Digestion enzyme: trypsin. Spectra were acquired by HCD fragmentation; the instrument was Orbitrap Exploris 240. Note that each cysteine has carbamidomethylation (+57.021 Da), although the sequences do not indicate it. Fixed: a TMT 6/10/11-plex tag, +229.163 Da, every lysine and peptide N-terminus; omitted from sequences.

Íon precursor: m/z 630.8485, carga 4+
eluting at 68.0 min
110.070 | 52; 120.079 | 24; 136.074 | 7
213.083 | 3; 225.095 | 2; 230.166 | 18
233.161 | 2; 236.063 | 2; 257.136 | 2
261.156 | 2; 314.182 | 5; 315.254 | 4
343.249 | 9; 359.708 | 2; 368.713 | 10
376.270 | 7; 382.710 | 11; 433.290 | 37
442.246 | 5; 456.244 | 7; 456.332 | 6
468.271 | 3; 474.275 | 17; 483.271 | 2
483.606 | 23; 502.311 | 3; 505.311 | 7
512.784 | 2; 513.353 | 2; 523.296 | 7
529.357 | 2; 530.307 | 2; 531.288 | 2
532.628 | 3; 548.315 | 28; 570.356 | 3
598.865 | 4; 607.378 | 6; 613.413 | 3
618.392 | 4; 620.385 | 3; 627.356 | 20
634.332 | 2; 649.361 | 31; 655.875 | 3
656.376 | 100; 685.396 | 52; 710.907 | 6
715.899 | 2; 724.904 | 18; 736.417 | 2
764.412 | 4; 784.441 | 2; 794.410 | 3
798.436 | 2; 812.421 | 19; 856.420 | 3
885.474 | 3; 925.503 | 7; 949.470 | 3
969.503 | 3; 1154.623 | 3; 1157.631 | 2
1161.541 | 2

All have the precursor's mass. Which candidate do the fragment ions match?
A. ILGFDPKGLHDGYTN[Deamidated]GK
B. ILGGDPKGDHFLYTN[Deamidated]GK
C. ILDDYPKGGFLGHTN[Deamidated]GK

B
Looking at matched b and y ions, we get 8 for A, 17 for B and 6 for C.

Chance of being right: 0.99
Interpreted peaks: 656.376 [b9++], 110.070 [imm. H], 685.396 [b5], 433.290 [y2], 649.361 [y4], 548.315 [y3], 120.079 [imm. F], 483.606 [b10+++], 627.356 [int. GDPK], 812.421 [y5], 724.904 [b10++], 230.166 [tag ion], 343.249 [b1], 136.074 [imm. Y], 925.503 [y6], 376.270 [y1], 456.332 [b2], 598.865 [b8++], 764.412 [int. PKGDH], 315.254 [a1], 532.628 [b11+++], 570.356 [b7++], 213.083 [int. DP], 794.410 [y5-H2O], 530.307 [y3-H2O], 513.353 [b3], 715.899 [b10-H2O++], 531.288 [y3-NH3], 233.161 [int. FL-CO], 798.436 [b11++], 261.156 [int. FL]